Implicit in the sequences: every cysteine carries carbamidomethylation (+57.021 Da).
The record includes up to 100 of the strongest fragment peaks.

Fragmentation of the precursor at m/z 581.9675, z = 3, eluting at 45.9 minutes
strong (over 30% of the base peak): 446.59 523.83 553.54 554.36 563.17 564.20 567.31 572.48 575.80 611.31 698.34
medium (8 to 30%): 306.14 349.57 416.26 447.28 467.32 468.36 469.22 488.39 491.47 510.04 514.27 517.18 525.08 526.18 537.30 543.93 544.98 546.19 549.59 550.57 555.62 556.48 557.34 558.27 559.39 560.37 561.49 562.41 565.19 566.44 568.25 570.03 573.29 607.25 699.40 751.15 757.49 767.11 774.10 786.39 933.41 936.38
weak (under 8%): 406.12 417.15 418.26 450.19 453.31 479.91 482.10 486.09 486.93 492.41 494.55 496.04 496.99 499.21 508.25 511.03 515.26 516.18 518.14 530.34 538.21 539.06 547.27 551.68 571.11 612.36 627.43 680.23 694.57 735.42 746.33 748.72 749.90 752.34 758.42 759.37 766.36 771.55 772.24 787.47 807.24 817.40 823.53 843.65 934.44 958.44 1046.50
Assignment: IHVCLYFISPTGHSL 99%
Elemental formula: C81H122N20O21S; Calculated mass: 1742.8814 Da; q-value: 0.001; Precursor neutral mass: 1742.881 Da; Termini: one end was not made by the enzyme; Stretches of unproven order: I1-Y6, T11-L15
Interpreted peaks: 567.31 [b9++]; 523.83 [b8++]; 611.31 [y6]; 698.34 [y7]; 933.41 [b7]; 467.32 [b7++]; 349.57 [y7++]; 699.40 [y7 iso1]; 514.27 [y5]; 786.39 [b6]; 934.44 [b7 iso1]; 479.91 [y9++]; 1046.50 [b8]; 958.44 [y9]; 612.36 [y6 iso1]

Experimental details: Recorded for this sample: run type: standard; material: synthetic tryptic peptide pool. Fragmentation was carried out by CID, with Orbitrap Fusion ETD as the instrument. Fragment tolerance: 0.5 m/z. The peptides are synthetic standards.